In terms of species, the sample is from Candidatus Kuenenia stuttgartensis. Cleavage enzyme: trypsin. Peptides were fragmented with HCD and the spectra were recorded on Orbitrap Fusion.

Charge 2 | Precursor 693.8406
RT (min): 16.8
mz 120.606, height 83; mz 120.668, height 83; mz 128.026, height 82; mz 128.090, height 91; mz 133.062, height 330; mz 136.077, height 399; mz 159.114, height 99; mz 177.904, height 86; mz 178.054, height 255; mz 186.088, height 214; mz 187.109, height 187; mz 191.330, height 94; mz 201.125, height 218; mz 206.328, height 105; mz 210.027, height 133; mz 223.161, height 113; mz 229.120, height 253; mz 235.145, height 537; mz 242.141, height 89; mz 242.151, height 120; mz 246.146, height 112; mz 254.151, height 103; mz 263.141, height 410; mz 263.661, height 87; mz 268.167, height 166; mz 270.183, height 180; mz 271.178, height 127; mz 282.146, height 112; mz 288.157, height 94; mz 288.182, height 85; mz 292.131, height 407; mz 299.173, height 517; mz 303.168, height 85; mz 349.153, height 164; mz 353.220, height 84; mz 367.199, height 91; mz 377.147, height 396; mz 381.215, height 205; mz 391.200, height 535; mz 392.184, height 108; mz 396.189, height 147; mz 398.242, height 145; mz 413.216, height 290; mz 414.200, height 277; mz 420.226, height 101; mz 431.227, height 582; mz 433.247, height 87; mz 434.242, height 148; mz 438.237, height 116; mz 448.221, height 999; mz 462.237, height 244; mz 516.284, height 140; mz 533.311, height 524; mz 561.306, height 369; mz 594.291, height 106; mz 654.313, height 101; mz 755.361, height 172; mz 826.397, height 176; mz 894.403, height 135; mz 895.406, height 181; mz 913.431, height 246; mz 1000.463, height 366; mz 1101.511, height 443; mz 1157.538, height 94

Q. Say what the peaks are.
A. 367.199 (y3), 438.237 (y4), 654.313 (y6), 755.361 (y7), 826.397 (y8), 913.431 (y9), 1000.463 (y10), 1101.511 (y11), 187.109 (b2), 420.226 (y4-H2O), 268.167 (b3-H2O), 159.114 (a2), 136.077 (Imm-Y)

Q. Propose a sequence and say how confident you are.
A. {"VSVTSSATTDAYGK": 0.99}